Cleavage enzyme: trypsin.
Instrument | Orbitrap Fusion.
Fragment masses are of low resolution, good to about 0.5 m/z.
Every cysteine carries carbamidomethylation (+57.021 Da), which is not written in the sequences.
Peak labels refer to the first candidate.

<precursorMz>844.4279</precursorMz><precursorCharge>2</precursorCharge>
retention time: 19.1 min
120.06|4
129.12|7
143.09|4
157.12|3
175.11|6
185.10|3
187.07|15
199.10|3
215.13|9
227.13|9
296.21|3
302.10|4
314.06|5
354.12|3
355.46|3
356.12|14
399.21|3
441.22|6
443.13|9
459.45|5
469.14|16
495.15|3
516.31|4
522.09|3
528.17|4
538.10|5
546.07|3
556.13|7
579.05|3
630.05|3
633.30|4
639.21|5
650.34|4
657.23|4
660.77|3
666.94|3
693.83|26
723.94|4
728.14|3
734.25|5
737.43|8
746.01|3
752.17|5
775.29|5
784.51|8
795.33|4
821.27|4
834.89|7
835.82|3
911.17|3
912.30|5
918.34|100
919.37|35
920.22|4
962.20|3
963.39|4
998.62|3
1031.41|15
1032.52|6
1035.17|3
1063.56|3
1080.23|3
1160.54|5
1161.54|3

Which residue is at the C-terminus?
Arginine, i.e. R.

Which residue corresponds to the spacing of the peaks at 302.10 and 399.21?
The two peaks differ by 97.11; this matches proline (P), residue mass 97.05.

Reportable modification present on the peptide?
No reportable modification.

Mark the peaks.
y1 +R 175.11
y6 546.07
y7 +S 633.30
y8 +T 734.25
y9 +S 821.27
y10 +P 918.34
y11 +L 1031.41
y11++ 516.31
y12 +E 1160.54
y14++ +PE 693.83
y15++ +S 737.43
b2 +TI 215.13
b3 +S 302.10
b4 +P 399.21
b6 +EE 657.23
y5-H2O 441.22
b6-H2O 639.21
a2 187.07
y10 iso1 919.37
y11 iso1 1032.52
y12 iso1 1161.54

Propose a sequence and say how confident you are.
TISPEELPSTSSAAAAR
Reliability: confident, 99%
Also possible: none in contention